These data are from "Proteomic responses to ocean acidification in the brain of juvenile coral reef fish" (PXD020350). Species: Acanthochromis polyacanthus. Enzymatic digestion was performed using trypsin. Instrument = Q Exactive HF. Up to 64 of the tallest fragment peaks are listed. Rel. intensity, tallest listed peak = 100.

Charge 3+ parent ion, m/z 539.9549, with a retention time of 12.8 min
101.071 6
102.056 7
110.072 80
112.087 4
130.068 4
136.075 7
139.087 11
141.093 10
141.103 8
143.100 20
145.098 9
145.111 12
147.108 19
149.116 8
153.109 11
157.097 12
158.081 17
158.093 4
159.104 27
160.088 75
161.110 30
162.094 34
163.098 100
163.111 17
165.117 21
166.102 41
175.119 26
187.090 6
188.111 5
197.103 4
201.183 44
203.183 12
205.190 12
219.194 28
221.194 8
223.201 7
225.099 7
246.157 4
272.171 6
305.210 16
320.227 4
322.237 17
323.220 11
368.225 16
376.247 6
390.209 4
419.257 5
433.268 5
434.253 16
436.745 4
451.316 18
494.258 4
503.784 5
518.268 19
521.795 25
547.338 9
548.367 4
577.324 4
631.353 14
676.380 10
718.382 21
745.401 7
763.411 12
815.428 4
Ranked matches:
#1 (+304.21)-ELESHSLGAGASR, near certain, 99%
Theoretical neutral mass: 1616.8425 Da; Precursor mass error: +0.2 ppm; Bond coverage: 9 of 12; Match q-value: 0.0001; Protein: Secretory carrier-associated membrane protein (A0A3Q1H4D8); Residues whose order the peaks leave open: G8-A9, G10-S12
Interpreted peaks:
101.071 6 ?
102.056 7 E immonium
110.072 80 H immonium
112.087 4 R-NH3 immonium
130.068 4 ?
136.075 7 ?
139.087 11 ?
141.093 10 ?
141.103 8 ?
143.100 20 ?
145.098 9 ?
145.111 12 ?
147.108 19 ?
149.116 8 ?
153.109 11 ?
157.097 12 ?
158.081 17 ?
158.093 4 y1-NH3
159.104 27 ?
160.088 75 ?
161.110 30 ?
162.094 34 ?
163.098 100 ?
163.111 17 ?
165.117 21 ?
166.102 41 ?
175.119 26 y1
187.090 6 ?
188.111 5 ?
197.103 4 ?
201.183 44 ?
203.183 12 ?
205.190 12 ?
219.194 28 ?
221.194 8 ?
223.201 7 ?
225.099 7 ?
246.157 4 ?
272.171 6 ?
305.210 16 whole tag
320.227 4 ?
322.237 17 ?
323.220 11 ?
368.225 16 ?
376.247 6 ?
390.209 4 y4
419.257 5 ?
433.268 5 ?
434.253 16 b1
436.745 4 ?
451.316 18 ?
494.258 4 b6(2+)
503.784 5 ?
518.268 19 y6
521.795 25 ?
547.338 9 b2
548.367 4 ?
577.324 4 ?
631.353 14 y7
676.380 10 b3
718.382 21 y8
745.401 7 b4-H2O
763.411 12 b4
815.428 4 ?